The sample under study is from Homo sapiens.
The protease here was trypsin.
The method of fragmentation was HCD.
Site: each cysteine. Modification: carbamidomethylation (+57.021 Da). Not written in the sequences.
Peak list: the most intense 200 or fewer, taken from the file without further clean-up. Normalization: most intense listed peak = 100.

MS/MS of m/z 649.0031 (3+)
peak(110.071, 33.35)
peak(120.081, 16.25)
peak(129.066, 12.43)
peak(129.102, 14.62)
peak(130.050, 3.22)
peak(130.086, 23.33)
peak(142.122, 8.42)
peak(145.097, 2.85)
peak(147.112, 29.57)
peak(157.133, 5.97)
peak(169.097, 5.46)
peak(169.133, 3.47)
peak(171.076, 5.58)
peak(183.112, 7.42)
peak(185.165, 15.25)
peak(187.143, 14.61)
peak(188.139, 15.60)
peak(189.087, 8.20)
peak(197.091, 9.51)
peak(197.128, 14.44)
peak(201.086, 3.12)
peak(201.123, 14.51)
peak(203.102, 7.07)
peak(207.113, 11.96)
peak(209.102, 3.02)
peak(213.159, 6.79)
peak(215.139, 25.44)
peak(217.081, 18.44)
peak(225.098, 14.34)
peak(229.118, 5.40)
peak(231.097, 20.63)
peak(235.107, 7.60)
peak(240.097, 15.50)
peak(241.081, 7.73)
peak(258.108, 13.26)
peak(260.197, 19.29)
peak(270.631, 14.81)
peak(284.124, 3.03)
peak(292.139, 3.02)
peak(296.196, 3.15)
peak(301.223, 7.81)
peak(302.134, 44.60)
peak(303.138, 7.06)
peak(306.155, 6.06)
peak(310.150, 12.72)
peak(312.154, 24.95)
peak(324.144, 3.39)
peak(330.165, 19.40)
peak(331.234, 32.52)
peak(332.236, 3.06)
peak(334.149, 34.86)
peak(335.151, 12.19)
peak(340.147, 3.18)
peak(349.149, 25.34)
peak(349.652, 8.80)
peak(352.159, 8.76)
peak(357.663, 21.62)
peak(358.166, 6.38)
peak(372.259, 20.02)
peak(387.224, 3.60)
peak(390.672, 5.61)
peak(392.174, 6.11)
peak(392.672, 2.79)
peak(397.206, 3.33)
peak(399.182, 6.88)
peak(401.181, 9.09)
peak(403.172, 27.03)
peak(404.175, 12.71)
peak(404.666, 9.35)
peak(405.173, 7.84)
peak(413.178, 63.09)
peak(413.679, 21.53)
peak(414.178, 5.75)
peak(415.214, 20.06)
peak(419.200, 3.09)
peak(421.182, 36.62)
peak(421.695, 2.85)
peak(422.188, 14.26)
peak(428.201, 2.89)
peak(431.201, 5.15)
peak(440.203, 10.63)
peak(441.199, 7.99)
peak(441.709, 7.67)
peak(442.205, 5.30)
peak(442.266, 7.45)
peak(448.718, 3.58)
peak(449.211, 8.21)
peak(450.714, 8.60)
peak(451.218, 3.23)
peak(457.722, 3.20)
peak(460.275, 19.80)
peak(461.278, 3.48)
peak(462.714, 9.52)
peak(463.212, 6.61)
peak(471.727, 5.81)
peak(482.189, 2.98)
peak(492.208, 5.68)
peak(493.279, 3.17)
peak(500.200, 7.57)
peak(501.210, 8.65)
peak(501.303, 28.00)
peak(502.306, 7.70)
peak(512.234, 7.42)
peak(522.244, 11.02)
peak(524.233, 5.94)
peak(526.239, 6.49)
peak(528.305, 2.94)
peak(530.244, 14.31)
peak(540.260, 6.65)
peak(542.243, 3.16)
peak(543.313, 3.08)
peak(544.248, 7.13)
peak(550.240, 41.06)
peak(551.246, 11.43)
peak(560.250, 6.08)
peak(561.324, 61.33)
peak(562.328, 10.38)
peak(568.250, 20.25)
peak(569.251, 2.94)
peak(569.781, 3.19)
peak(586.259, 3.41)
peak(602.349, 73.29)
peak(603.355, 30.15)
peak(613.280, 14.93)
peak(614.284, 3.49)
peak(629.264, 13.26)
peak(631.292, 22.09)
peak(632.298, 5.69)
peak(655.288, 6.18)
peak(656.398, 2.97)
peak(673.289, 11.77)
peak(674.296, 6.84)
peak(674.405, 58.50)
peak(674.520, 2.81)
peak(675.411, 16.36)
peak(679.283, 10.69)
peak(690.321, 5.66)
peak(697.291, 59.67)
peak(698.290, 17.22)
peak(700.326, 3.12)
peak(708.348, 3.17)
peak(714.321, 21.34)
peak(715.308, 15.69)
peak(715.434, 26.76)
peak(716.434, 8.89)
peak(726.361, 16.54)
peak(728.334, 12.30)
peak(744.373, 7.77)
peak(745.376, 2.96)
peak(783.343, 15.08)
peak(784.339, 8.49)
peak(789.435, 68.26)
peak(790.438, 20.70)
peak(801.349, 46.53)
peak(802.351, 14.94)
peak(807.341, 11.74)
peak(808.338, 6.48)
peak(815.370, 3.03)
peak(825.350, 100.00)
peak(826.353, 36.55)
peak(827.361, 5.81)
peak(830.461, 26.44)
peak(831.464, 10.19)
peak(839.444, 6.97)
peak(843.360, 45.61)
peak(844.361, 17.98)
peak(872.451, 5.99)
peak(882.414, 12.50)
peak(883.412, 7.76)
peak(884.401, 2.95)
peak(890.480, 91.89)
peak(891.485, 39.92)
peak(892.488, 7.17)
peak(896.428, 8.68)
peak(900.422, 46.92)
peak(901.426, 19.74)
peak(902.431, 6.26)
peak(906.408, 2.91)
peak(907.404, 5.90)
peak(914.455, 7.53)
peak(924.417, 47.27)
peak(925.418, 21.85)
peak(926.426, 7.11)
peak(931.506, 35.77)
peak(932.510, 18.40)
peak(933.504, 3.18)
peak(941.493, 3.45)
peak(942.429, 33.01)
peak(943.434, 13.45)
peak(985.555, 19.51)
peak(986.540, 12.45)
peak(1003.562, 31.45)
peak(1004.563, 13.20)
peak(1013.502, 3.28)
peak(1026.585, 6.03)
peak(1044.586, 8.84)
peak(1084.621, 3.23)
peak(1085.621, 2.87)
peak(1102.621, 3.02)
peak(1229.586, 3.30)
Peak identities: y1 +K at 147.112, y2 +I at 260.197, y3 +A at 331.234, y4 +E at 460.275, y5 +T at 561.324, y6 +I at 674.405, y7 +D at 789.435, y8 +T at 890.480, y9 +L at 1003.562, y10 +V at 1102.621, b3 +(ac)-TAH at 352.159, b5 +SF at 586.259, b6 +E at 715.308, b7 +Q at 843.360, b8 +V at 942.429, y1-H2O at 129.102, y1-NH3 at 130.086, y4-H2O at 442.266, y5-H2O at 543.313, y6-H2O at 656.398, y9-H2O at 985.555, y9-NH3 at 986.540, y9-H2O++ at 493.279, y10-H2O at 1084.621, b2-H2O at 197.091, b3-H2O at 334.149, b4-H2O at 421.182, b5-H2O at 568.250, b6-H2O at 697.291, b6-H2O++ at 349.149, b7-H2O at 825.350, b7-H2O++ at 413.178, b8-H2O at 924.417, b8-H2O++ at 462.714, b10-H2O++ at 569.781, a7 at 815.370, internal VL-CO at 185.165, internal LT-CO at 187.143, internal TD-CO at 189.087, internal LT-H2O at 197.128, internal EA at 201.086, internal DI-CO at 201.123, internal TE-CO at 203.102, internal SF-CO at 207.113, internal AH at 209.102, internal VL at 213.159, internal LT at 215.139, internal TD at 217.081, internal HS at 225.098, internal DI at 229.118, internal TE at 231.097, internal SF at 235.107, internal EQ-H2O at 240.097, internal EQ at 258.108, internal TEA-H2O at 284.124, internal TEA at 302.134, internal LTD-H2O at 312.154, internal LTD at 330.165, internal FEQ at 405.173, internal ITEA at 415.214, internal SFEQ at 492.208, internal HSFE at 501.210, immonium H at 110.071, immonium F at 120.081, internal TEA iso1 at 303.138, y3 iso1 at 332.236, b3-H2O iso1 at 335.151, b6-H2O++ iso1 at 349.652, b7-H2O++ iso1 at 413.679, b7-H2O++ iso2 at 414.178, b4-H2O iso1 at 422.188, y4 iso1 at 461.278, b8-H2O++ iso1 at 463.212, y5 iso1 at 562.328, b5-H2O iso1 at 569.251, y6 iso1 at 675.411, b6-H2O iso1 at 698.290, y7 iso1 at 790.438, b7-H2O iso1 at 826.353, b7-H2O iso2 at 827.361, b7 iso1 at 844.361, y8 iso1 at 891.485, y8 iso2 at 892.488, b8-H2O iso1 at 925.418, b8-H2O iso2 at 926.426, b8 iso1 at 943.434, y9 iso1 at 1004.563, y10-H2O iso1 at 1085.621
Top hit: (ac)-TAHSFEQVLTDITEAIK, probability 99%
Modified residues: acetylation on the N-terminus | Chemical formula: C86H137N21O30 | Calculated monoisotopic mass: 1943.9840 Da | Mass error: +1.8 ppm | Backbone bonds with an ion: 13 of 16 | Residues the ladder does not order: T1-H3, S4-F5